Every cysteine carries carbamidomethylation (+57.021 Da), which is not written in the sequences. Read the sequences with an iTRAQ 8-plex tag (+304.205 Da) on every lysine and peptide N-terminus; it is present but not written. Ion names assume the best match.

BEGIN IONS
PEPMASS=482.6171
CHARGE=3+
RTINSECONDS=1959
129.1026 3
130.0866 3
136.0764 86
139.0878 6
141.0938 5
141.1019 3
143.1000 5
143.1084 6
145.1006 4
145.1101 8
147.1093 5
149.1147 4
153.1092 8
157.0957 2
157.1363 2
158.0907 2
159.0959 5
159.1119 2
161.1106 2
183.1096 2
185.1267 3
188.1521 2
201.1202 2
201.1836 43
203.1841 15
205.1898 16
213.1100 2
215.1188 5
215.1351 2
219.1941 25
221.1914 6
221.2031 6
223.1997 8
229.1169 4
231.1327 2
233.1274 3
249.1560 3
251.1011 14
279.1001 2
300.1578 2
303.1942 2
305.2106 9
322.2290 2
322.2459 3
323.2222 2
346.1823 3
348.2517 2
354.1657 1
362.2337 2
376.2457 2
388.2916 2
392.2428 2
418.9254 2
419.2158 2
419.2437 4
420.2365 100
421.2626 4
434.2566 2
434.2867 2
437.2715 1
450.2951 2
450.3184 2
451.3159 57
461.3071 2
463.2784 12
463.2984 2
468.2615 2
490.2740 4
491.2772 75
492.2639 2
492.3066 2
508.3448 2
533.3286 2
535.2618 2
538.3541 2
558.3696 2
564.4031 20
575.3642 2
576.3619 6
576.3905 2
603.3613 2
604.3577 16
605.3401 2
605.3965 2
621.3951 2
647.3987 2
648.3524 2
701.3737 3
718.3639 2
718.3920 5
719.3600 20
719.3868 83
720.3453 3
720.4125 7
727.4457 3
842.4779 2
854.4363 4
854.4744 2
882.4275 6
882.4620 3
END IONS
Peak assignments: 136.0764 is imm Y, 185.1267 is int. AL, 229.1169 is int. LD, 305.2106 is intact tag, 392.2428 is a1, 420.2365 is b1, 434.2867 is y1-NH3, 451.3159 is y1, 463.2784 is a2, 491.2772 is b2, 564.4031 is y2, 576.3619 is a3, 604.3577 is b3, 701.3737 is b4-H2O, 719.3868 is b4, 842.4779 is y4, 882.4620 is b5
What it could be:
1. DALDYLK (prob. 95%)
Formula: C52[13C]14H108N14[15N]2O19
Monoisotopic mass: 1444.8387 Da
Share of listed intensity explained: 57%
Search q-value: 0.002
Protein: RNA helicase (DNAI3, A0ABI7X8E1)
Protein positions: 521-527

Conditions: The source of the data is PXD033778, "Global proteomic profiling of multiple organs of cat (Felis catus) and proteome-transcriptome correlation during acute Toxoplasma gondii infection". Organism of origin: Felis catus. Sample conditions: time: 7 days post-infection. The protein sample was treated with trypsin for digestion. The measurements were made on TripleTOF 5600.